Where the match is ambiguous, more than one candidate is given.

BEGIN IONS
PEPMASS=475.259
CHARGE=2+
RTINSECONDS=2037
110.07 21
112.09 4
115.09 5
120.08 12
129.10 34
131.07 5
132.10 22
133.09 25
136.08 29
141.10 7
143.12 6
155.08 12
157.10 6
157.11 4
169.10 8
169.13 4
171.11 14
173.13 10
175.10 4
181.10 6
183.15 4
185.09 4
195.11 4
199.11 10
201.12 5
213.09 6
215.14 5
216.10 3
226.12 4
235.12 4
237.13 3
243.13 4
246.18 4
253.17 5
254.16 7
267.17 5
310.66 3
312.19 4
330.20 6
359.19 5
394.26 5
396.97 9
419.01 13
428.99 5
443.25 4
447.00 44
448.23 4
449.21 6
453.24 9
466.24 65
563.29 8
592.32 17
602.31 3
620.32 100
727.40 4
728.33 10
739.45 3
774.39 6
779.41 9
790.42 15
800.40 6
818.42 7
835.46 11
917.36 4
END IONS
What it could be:
* RPPDPGPTL | 0.99
Mods: none | Molecular formula: C42H68N12O13 | Theoretical neutral mass: 948.5029 Da | Intensity explained: 42% | Bonds covered: 6 of 8 | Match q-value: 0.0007 | Species: Homo sapiens | Observed mass: 948.503 Da | Stretches of unproven order: R1-P2, P3-D4
Annotation:
- y1, 132.10
- y3, 330.20
- b2, 254.16
- b4, 466.24
- b5, 563.29
- b6, 620.32
- b6^2, 310.66
- b7^2, 359.19
- b8, 818.42
- y2-18, 215.14
- y3-18, 312.19
- b2-17, 237.13
- b4-18, 448.23
- b4-17, 449.21
- b6-18, 602.31
- b8-18, 800.40
- a6, 592.32
- a8, 790.42
- R-17 immonium, 112.09

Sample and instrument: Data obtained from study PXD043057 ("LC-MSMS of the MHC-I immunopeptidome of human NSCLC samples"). Species of origin: Homo sapiens. The sample: material: lung tumor tissue; clinical group: non-small cell lung carcinoma; extract: MHC class I immunoprecipitation (W6/32), eluted peptides. The workflow contained no protease digestion step. The peptides were measured on orbitrap.